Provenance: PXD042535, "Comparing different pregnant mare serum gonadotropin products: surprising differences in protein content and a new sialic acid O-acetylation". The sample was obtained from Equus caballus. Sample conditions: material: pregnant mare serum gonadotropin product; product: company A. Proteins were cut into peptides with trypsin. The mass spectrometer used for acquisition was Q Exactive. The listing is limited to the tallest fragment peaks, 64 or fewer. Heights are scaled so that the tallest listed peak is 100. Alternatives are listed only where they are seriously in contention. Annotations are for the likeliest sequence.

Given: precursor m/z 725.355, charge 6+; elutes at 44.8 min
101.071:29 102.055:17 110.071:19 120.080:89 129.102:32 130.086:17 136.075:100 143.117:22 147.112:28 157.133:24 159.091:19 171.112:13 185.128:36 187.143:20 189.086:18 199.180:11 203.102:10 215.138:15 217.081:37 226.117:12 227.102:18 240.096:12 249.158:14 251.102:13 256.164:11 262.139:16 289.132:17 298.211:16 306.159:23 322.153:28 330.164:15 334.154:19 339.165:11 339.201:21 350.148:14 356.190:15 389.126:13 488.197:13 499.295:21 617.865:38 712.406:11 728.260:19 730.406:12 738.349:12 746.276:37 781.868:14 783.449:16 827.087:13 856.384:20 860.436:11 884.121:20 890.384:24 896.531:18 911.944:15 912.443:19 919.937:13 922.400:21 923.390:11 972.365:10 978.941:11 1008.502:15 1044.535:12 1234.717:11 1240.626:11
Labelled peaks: 147.112 y1+ +K, 262.139 y2+ +D, 730.406 y6+, 1044.535 y17++, 827.087 y20+++ +DYI, 356.190 b3+ +QLN, 746.276 b6+ +C[Carbamidomethyl]DD, 972.365 b8+ +PE, 129.102 y1-H2O+, 130.086 y1-NH3+, 339.165 b3-NH3+, 728.260 b6-H2O+, 101.071 a1+, 256.164 internal-AAL, 298.211 internal-ALL, 488.197 internal-ETEQ, 102.055 imm E, 110.071 imm H, 136.075 imm Y
Candidate peptides: {"QLNC[Carbamidomethyl]DDPETEQAALLAVDYINSHIHQGYKH[Carbamidomethyl]VLNQIDK": "unlikely", "QLNC[Carbamidomethyl]DDPETEQAALLAVDYINSH[Carbamidomethyl]IHQGYKHVLNQIDK": "unlikely", "QLNC[Carbamidomethyl]DDPETEQAALLAVDYINSHIH[Carbamidomethyl]QGYKHVLNQIDK": "unlikely"}
Observed mass: 4346.086 Da